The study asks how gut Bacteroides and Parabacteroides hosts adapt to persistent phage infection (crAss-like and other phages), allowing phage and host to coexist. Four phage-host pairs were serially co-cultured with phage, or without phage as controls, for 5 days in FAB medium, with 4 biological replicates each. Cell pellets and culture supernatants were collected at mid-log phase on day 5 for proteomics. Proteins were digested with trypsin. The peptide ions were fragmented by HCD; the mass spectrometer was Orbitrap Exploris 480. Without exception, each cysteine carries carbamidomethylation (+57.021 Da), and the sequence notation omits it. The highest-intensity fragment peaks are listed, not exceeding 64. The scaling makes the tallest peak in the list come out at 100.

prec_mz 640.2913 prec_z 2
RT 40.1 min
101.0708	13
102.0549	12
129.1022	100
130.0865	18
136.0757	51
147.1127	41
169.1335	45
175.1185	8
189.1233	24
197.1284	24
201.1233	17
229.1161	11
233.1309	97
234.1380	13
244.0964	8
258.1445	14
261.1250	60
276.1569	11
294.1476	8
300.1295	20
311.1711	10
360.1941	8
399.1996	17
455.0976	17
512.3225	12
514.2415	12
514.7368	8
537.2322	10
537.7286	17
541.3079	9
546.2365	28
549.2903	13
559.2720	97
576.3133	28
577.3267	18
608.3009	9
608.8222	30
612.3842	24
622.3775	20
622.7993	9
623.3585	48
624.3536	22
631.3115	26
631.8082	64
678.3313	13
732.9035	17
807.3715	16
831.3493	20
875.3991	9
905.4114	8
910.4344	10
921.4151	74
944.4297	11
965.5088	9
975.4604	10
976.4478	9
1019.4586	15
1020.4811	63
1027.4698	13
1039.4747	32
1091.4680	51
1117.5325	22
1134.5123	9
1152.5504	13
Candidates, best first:
1. M[Oxidation]LNEDKQTDIG, probable
Mods: oxidation on M1
Formula: C51H86N14O22S
Matched intensity: 25%
Bond coverage: 5 of 10
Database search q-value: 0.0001
From protein: Outer membrane protein assembly factor BamD (bamD, A0A3E4I3B8)
Residues: 264-274
Taxon: Bacteroides intestinalis
Assigned peaks:
233.13,a(2)
261.13,b(2)
1091.47,b(9)
546.24,b(9)(2+)
189.12,y(2)
197.13,b(2)-CH4SO
537.73,b(9)-NH3(2+)
1019.46,y(9)
1027.47,b(9)-CH4SO
101.07,imm. Q
102.05,imm. E
537.23,b(9)-H2O(2+)
311.17,b(3)-CH4SO
976.45,b(8)
875.40,b(7)
905.41,y(8)